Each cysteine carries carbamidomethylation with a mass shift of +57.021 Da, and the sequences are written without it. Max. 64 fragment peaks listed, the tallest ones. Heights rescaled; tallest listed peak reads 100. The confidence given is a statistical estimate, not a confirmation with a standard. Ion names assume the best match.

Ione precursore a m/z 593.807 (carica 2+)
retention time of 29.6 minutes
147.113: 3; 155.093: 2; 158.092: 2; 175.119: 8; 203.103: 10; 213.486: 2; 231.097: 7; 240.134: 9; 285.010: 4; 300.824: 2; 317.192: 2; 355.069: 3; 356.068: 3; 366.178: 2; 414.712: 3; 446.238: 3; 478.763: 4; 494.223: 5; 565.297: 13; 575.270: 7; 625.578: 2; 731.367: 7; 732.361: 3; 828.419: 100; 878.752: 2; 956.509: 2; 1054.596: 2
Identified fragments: {"175.119": "y1", "317.192": "y3", "446.238": "y4", "575.270": "y5", "731.367": "y7", "828.419": "y8", "414.712": "y8²⁺", "956.509": "y9", "478.763": "y9²⁺", "231.097": "b2", "158.092": "y1-NH3", "203.103": "a2"}
Plausible peptides:
* TEKPGVEEAAR (99%)
Mods: none; Formula: C49H83N15O19; Calculated mass: 1185.5990 Da; Matched intensity: 73%; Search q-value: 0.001; Source protein: NADPH:adrenodoxin oxidoreductase, mitochondrial (Fdxr, P56522); Position in protein: 288-298; Precursor neutral mass: 1185.599 Da; Stretches of unproven order: T1-E2, G5-V6

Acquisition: Species sampled: Rattus norvegicus. Conditions of this sample: strain: Sprague-Dawley; material: liver; treatment: disulfiram; dose: 100 mg/kg body weight; medium: standard diet; time: 12 weeks. Peptides were generated by digestion with trypsin. Instrument: Q Exactive (fragmentation by HCD).